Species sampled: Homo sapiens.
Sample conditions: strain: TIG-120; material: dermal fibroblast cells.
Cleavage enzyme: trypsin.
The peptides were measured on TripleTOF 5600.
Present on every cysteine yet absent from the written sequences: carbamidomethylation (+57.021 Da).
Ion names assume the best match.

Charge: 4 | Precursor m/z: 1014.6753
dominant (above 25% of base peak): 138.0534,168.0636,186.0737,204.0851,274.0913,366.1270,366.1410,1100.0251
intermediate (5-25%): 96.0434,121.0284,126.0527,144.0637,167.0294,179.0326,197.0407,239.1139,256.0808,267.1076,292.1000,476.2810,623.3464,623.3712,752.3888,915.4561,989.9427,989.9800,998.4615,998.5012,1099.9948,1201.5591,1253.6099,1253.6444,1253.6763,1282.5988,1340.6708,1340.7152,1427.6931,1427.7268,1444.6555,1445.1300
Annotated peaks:
- 476.2810: y4
- 623.3464: y5 +F
- 752.3888: y6 +E
- 915.4561: y7 +Y
- 1253.6444: y10 +PIQ
- 1340.6708: y11 +S
- 1427.7268: y12 +S
- 267.1076: b2 +HE
- 239.1139: a2
- 138.0534: ox HexNAc fragment
- 144.0637: ox HexNAc fragment
- 168.0636: ox HexNAc-2H2O
- 186.0737: ox HexNAc-H2O
- 204.0851: ox HexNAc
- 274.0913: ox NeuAc-H2O
- 292.1000: ox NeuAc
- 366.1410: ox HexHexNAc
- 998.4615: Y0²⁺
- 1201.5591: Y2²⁺
Sequence: HENTSSSPIQYEFSLTR, glycosylated (about 2060 Da of glycan, composition uncertain) (90%)